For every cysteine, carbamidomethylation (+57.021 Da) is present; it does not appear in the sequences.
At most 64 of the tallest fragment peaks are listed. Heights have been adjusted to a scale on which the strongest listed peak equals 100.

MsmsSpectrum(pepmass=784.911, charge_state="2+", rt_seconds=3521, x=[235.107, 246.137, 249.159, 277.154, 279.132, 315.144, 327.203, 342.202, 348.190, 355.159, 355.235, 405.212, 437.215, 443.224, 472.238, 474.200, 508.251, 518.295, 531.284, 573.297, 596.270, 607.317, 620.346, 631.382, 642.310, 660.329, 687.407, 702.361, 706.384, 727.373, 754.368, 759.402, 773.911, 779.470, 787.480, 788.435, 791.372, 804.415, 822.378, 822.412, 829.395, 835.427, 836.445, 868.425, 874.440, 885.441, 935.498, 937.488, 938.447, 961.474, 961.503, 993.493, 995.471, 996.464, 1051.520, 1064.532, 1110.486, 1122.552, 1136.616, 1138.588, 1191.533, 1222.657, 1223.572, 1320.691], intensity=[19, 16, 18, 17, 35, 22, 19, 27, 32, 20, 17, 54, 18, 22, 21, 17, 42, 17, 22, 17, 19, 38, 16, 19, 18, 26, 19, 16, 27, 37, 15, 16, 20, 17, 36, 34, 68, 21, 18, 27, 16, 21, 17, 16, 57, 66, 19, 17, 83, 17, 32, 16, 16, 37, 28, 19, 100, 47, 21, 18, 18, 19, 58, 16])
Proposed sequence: YLQLIFPGSDLM(+15.99)R, good, 90%
Formula: C72H113N17O20S
Intensity explained: 24%
Bonds covered: 5 of 12
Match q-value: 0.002
Order taken from the database: Y1-L2, P7-R13
What each peak is:
249.159: a2
277.154: b2
405.212: b3
518.295: b4
573.297: y5-CH4SO
631.382: b5
727.373: y7-CH4SO
791.372: y7
874.440: y8-CH4SO
938.447: y8
1051.520: y9

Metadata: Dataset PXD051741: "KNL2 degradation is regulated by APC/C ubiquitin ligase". Sample origin: Arabidopsis thaliana. Recorded for this sample: extract: IgG bead affinity purification, in-gel tryptic digest. Cleavage enzyme: trypsin. Instrument | maXis.